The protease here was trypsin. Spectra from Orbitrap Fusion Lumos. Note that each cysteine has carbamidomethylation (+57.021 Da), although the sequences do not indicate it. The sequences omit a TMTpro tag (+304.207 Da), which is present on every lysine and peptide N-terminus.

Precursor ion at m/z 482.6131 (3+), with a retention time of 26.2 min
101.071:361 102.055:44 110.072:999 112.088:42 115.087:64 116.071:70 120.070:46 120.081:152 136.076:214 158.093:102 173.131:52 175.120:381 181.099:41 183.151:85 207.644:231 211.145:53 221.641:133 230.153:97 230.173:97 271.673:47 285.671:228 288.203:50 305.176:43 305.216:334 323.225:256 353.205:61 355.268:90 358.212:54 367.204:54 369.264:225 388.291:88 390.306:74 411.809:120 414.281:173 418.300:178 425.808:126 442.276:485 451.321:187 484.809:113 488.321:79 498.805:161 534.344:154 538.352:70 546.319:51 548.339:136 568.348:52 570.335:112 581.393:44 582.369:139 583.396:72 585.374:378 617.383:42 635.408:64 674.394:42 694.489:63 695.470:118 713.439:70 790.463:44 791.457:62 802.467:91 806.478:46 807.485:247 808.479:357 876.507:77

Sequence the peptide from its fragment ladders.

Charge 3+ and m/z 482.6131 put the neutral mass of the precursor at 1444.817 Da.

Stepping through the y ions from the C-terminus, beginning from water plus a proton (19.018):
y1 175.120: +156.102 = R
y2 288.203: +113.083 = L/I
y4 488.321: +200.118 = a gap that fits L/I + S, or T + V (order open)
y5 585.374: +97.053 = P
y6 713.439: +128.065 = Q
What is left from the last y ion to MH+: 732.39 = an unread stretch

b ladder from the N-terminus, baseline proton = 1.007:
b1 442.276: +441.269 = H with the terminal +304.21
b2 570.335: +128.059 = Q

The complement of y 713.439 lies 163.06 from b 570.335: Y

Reading, N- to C-terminus: HQYQP[200.118 Da]LR (unresolved stretches are given as masses). Mass does not tell L from I, so L stands for either.

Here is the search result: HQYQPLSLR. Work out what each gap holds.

Gap 200.118 -> LS (200.116)
Its calculated mass is 1444.811 Da, and the precursor gives 1444.817.

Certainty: very strong, 99%
Fragment ions: [(175.120, "y_1 +R"), (288.203, "y_2 +L"), (488.321, "y_4 +LS"), (585.374, "y_5 +P"), (713.439, "y_6 +Q"), (442.276, "b_1 +H"), (221.641, "b_1(2+)"), (570.335, "b_2 +Q"), (285.671, "b_2(2+)"), (367.204, "b_3(2+) +Y"), (158.093, "y_1-NH3"), (358.212, "y_3-NH3"), (568.348, "y_5-NH3"), (414.281, "a_1"), (183.151, "int PL-CO"), (211.145, "int PL"), (101.071, "immonium Q"), (110.072, "immonium H"), (112.088, "immonium R-NH3"), (136.076, "immonium Y"), (305.216, "cleaved tag")]